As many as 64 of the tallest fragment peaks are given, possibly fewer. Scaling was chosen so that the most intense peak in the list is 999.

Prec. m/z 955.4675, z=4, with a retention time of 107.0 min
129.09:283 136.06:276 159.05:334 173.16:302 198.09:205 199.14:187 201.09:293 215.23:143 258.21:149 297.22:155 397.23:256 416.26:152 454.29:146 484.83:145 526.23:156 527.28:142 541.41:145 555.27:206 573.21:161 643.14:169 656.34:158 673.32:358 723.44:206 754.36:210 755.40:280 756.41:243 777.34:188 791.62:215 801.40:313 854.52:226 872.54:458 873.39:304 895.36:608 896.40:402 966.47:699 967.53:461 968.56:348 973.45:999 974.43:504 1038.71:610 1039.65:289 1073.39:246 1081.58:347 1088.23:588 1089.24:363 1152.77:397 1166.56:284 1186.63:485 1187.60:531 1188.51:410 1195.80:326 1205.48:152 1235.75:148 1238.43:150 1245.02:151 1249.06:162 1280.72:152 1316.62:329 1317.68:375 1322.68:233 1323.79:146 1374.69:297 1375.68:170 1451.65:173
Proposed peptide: SSAAHTQATLLLQEKYDSMVQSLEDVTAQFESYK
Confidence: 99%
PTMs: none
Precursor error: +1.4 ppm
Explained intensity: 46%
Backbone bonds with an ion: 18 of 33
Protein: Hyaluronan mediated motility receptor (HMMR, O75330)
Location: 430-463
Protein's organism: Homo sapiens
Precursor neutral mass: 3817.841 Da
Residues whose order the peaks leave open: S2-H5, Q7-A8, T9-L10, L12-Q13, K15-M19, Q21-S22, D25-V26, T27-A28, S32-K34
Ion assignments:
129.09 283 y1-H2O
136.06 276 imm. Y
159.05 334 ?
173.16 302 ?
198.09 205 ?
199.14 187 ?
201.09 293 ?
215.23 143 ?
258.21 149 ?
297.22 155 ?
397.23 256 y3
416.26 152 ?
454.29 146 b5
484.83 145 b10 2+
526.23 156 y4
527.28 142 ?
541.41 145 b11 2+
555.27 206 b6
573.21 161 ?
643.14 169 ?
656.34 158 y5-NH3
673.32 358 y5
723.44 206 ?
754.36 210 b8
755.40 280 ?
756.41 243 ?
777.34 188 ?
791.62 215 ?
801.40 313 y6
854.52 226 ?
872.54 458 y7 or y15 2+
873.39 304 ?
895.36 608 ?
896.40 402 ?
966.47 699 ?
967.53 461 ?
968.56 348 ?
973.45 999 y8
974.43 504 y8 M+1
1038.71 610 b19 2+
1039.65 289 ?
1073.39 246 ?
1081.58 347 b11
1088.23 588 b20 2+
1089.24 363 ?
1152.77 397 ?
1166.56 284 ?
1186.63 485 ?
1187.60 531 y10
1188.51 410 y10 M+1
1195.80 326 b22 2+
1205.48 152 ?
1235.75 148 ?
1238.43 150 ?
1245.02 151 y33 3+
1249.06 162 y21 2+
1280.72 152 ?
1316.62 329 y11
1317.68 375 ?
1322.68 233 b13
1323.79 146 b13 M+1
1374.69 297 ?
1375.68 170 ?
1451.65 173 b14

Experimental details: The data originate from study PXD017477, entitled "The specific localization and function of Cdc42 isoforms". The sample derives from Homo sapiens. Enzyme used for proteolysis: trypsin. Instrument = Orbitrap Fusion; fragmentation = HCD. Fragment tolerance: 0.5 m/z.